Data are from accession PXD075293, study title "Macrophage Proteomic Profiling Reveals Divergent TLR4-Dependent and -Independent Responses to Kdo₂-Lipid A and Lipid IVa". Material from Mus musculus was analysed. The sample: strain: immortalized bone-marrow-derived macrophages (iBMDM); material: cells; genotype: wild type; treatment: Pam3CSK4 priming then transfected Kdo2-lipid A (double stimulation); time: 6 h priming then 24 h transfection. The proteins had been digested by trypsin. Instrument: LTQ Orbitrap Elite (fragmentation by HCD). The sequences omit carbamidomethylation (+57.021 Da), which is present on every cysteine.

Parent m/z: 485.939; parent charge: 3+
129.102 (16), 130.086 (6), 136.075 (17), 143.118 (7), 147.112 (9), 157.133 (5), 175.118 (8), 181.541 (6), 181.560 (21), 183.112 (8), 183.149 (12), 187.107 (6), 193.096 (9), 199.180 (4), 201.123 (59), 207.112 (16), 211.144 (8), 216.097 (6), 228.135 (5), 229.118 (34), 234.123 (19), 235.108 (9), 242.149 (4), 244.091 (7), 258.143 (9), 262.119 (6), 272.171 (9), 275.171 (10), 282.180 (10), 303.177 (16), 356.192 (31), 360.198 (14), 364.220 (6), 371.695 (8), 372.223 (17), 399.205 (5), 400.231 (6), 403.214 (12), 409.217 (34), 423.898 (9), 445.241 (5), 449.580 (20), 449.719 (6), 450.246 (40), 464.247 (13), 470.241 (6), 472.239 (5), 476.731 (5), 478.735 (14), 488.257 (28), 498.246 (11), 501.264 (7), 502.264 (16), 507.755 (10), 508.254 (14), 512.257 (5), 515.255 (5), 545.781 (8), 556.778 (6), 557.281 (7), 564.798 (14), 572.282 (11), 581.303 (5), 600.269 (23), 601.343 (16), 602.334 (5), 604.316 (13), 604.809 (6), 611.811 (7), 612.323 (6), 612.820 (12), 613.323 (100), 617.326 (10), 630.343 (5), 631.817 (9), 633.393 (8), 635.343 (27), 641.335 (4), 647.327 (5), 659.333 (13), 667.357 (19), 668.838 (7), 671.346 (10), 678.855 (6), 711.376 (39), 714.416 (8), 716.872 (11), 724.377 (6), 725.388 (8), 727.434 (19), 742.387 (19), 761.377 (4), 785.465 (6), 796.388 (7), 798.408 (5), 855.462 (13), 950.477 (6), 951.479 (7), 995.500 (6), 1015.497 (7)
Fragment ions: 175.118: y1 | 303.177: y2 | 360.198: y3 | 371.695: b7^2 | 488.257: y4 | 572.282: b5 | 601.343: y5 | 671.346: b6 | 714.416: y6 | 724.377: b7-18 | 742.387: b7 | 785.465: y7 | 855.462: b8
Proposed sequence: SRQEAVALLQGQR (90%)
Modified residues: none
Calculated monoisotopic mass: 1454.7954 Da
Explained intensity: 13%
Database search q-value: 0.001
Source protein: Adapter molecule crk (Crk, Q64010)
Species: Mus musculus
Peptide ends: one end was not made by the enzyme
Residues whose order the peaks leave open: S1-A5